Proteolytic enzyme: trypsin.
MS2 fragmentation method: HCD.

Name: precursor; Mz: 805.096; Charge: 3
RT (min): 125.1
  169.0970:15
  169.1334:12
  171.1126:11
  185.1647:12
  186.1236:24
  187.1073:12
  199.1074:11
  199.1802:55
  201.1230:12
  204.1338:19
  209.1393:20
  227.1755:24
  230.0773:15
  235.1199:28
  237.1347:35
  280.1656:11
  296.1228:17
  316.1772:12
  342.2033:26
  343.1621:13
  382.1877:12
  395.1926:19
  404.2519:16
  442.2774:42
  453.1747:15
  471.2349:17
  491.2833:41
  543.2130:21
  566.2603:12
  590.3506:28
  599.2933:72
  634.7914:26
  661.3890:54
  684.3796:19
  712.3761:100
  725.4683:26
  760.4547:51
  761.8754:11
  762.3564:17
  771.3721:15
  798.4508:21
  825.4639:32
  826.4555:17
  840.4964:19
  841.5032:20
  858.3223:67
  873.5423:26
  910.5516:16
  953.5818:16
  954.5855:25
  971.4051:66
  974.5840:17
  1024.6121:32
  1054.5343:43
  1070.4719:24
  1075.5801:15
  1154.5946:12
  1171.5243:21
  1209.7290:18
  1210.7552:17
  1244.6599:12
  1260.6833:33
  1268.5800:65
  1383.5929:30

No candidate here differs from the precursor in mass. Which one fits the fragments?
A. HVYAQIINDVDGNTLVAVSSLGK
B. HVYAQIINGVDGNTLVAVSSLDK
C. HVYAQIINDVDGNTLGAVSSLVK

Choice A (HVYAQIINDVDGNTLVAVSSLGK). Matched b and y ions: 15 for A, 5 for B and 10 for C.

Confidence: 0.99
Matched peaks: 712.3761 b6, 599.2933 b5, 661.3890 y7, 760.4547 y8, 1054.5343 b9, 491.2833 y5, 237.1347 b2, 1260.6833 y13, 825.4639 b7, 590.3506 y6, 873.5423 y9, 186.1236 y2-H2O, 209.1393 a2, 684.3796 a6, 204.1338 y2, 974.5840 y10, 762.3564 b14-NH3++, 471.2349 b4, 404.2519 y4, 343.1621 int(IND), 382.1877 b3-H2O, 187.1073 y2-NH3, 761.8754 b14-H2O++